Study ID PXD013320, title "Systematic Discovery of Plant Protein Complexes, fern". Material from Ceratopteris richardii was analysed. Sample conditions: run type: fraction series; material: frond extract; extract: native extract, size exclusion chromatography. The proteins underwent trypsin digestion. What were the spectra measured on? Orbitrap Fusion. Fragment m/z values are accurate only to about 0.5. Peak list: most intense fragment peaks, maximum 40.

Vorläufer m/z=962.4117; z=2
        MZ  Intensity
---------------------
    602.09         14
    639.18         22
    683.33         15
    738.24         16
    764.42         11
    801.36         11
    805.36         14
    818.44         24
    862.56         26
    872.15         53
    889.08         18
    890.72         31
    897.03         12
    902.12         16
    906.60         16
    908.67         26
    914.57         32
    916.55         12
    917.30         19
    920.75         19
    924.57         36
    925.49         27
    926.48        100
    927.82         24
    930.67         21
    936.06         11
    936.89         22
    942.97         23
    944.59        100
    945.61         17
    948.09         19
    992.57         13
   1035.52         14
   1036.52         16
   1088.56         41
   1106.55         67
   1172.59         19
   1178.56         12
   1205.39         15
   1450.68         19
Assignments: 1035.52 -> y9; 1106.55 -> y10; 1205.39 -> y11; 1450.68 -> y14; 818.44 -> b9
ID: EEGSAGSTVAGTESNEENR
How sure: 0.60
Lower-ranked matches: something unlisted 0.40